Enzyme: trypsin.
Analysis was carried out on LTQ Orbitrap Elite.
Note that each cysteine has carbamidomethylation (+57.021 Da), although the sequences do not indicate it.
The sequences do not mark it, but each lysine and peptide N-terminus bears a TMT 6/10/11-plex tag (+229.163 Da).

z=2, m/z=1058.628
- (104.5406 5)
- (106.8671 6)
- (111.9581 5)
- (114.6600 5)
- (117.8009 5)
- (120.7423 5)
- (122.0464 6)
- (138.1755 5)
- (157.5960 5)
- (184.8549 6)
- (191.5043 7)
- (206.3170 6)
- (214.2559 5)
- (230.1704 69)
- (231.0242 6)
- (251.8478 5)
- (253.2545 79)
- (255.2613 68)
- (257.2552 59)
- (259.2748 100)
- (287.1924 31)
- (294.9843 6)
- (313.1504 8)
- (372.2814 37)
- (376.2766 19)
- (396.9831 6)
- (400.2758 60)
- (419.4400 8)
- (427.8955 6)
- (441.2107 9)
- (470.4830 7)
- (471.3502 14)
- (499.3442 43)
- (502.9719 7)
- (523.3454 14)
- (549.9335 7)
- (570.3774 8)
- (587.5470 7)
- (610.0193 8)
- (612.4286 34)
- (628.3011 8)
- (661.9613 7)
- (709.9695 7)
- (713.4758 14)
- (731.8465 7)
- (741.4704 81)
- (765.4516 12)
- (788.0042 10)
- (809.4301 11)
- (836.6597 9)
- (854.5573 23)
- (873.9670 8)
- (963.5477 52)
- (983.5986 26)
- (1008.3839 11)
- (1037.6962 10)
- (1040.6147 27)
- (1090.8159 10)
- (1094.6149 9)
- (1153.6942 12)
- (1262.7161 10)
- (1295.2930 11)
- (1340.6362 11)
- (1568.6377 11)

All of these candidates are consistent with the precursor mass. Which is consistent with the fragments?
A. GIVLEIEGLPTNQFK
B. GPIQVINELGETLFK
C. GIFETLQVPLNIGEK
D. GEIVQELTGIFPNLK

A, namely GIVLEIEGLPTNQFK. b and y ion matches: 13 for A, 3 for B, 3 for C and 2 for D.

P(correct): 99%
Peak annotations: b5 at 741.4704; cleaved tag at 230.1704; b2 at 400.2758; y6 at 963.5477; b3 at 499.3442; a2 at 372.2814; b4 at 612.4286; b1 at 287.1924; b8 at 1040.6147; b7 at 983.5986; b6 at 854.5573; y1 at 376.2766; y2 at 523.3454; a5 at 713.4758; a3 at 471.3502; b9 at 1153.6942; y4 at 765.4516; int(PTNQ) at 441.2107; int(PTN) at 313.1504